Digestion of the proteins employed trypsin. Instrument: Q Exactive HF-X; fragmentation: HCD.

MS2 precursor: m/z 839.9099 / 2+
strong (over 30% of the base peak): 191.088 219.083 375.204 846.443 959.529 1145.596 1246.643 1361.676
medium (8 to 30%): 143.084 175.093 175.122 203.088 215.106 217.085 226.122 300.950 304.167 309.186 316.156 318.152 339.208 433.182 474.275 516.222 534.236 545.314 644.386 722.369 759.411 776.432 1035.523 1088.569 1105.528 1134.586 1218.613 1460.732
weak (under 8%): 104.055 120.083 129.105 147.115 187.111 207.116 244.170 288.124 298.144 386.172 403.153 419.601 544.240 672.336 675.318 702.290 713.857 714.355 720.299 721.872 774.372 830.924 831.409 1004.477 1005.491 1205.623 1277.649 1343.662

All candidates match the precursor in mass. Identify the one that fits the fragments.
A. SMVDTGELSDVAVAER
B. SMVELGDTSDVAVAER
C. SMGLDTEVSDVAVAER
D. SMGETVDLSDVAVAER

Answer A: SMVDTGELSDVAVAER. Per candidate, the matched b and y ions number 17 for A, 11 for B, 9 for C and 11 for D.

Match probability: 90%
What each peak is: 104.055 is M immonium; 175.122 is y1; 187.111 is int VD-CO; 191.088 is a2; 215.106 is int VD; 217.085 is int DT; 219.083 is b2; 288.124 is int TGE; 298.144 is int VDT-H2O; 304.167 is y2; 316.156 is int VDT; 318.152 is b3; 375.204 is y3; 403.153 is int DTGE; 433.182 is b4; 474.275 is y4; 516.222 is b5-H2O; 534.236 is b5; 545.314 is y5; 644.386 is y6; 672.336 is y13-H2O++; 702.290 is b7-H2O; 720.299 is b7; 721.872 is y14-H2O++; 722.369 is y14-NH3++; 759.411 is y7; 846.443 is y8; 959.529 is y9; 1088.569 is y10; 1145.596 is y11; 1246.643 is y12; 1343.662 is y13-H2O; 1361.676 is y13; 1460.732 is y14